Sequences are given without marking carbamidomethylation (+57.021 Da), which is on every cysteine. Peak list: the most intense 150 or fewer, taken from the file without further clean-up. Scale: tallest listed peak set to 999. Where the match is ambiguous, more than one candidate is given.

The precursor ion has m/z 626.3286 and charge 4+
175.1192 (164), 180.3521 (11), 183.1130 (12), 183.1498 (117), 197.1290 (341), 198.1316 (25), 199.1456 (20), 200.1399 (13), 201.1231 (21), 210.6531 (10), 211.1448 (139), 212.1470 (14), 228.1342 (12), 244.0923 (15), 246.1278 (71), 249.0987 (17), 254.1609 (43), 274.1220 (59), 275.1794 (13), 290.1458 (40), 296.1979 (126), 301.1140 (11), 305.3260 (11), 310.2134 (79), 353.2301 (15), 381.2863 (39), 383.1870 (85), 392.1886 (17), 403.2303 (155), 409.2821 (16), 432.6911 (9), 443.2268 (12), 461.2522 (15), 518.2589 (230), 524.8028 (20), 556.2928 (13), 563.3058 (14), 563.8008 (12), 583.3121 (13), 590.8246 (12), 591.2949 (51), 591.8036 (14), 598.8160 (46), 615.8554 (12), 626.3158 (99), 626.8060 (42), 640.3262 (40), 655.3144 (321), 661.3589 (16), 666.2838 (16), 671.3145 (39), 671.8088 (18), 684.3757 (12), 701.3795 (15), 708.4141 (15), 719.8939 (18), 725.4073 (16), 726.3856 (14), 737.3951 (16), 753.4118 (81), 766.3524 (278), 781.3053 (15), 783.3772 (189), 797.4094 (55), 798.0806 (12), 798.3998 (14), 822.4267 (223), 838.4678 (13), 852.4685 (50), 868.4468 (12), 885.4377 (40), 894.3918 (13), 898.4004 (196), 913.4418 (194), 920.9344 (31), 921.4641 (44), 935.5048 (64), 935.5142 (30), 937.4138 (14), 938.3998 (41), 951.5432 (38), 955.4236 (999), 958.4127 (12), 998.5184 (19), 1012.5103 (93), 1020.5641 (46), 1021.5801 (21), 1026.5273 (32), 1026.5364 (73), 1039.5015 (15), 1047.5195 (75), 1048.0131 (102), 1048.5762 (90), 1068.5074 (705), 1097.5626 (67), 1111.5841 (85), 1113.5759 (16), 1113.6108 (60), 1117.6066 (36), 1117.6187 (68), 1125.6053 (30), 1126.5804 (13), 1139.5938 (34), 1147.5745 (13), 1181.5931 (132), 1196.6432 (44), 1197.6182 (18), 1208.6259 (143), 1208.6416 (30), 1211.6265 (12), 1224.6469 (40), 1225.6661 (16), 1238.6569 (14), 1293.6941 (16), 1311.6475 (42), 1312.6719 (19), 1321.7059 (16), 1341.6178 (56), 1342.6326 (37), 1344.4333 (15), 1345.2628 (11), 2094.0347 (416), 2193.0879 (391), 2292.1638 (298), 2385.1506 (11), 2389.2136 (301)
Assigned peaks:
y1+ +R 175.12
y2+ +D 290.15
y3+ +I 403.23
y4+ +D 518.26
y5+ +H 655.31
y6+ +Q 783.38
y6++ 392.19
y7+ +D 898.40
y8+ +G 955.42
y9+ +L 1068.51
y10+ +I 1181.59
y10++ 591.29
y11+ +C 1341.62
y11++ 671.31
y16++ 920.93
y18+ +PR 2094.03
y18++ 1047.52
y19+ +V 2193.09
y20+ +V 2292.16
y21+ +P 2389.21
b2+ +LP 211.14
b3+ +V 310.21
b4+ +V 409.28
b10++ 524.80
b12+ +LC 1321.71
b12++ 661.36
y6-NH3+ 766.35
y6-H2O++ 383.19
y8-H2O+ 937.41
y8-NH3+ 938.40
a2+ 183.15
a4+ 381.29
PV internal 197.13
VV internal 199.15
DQ internal 244.09
LC-CO internal 246.13
PR internal 254.16
LC internal 274.12
PVV internal 296.20
GDQ internal 301.11
VPR internal 353.23
PRPGMT internal 640.33
PV internal 13C 198.13
b2+ 13C 212.15
y18++ 13C 1048.01
y11+ 13C 1342.63
Putative peptide: LPVVPRPGMTLCILGDQHDIDR (secure)
Modified residues: only the fixed ones
Formula: C108H180N32O32S2
Calculated mass: 2501.2883 Da
Precursor error: -1.2 ppm
Intensity explained: 71%
Bonds covered: 17 of 21
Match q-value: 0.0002
Protein: Ribosomal protein (BJF96_g1783, A0A2J8DSQ3)
Organism: Verticillium dahliae
Observed mass: 2501.285 Da

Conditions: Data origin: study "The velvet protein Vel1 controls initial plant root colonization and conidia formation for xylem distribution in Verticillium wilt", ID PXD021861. The origin of the sample is Verticillium dahliae JR2. Sample details: strain: JR2; material: mycelium; medium: potato dextrose medium; time: 72 h growth; extract: GFP-Trap affinity pull-down. Digested with trypsin. The data come from Q Exactive HF. Fragment peaks have been charge-reduced to 1+ wherever their charge could be determined.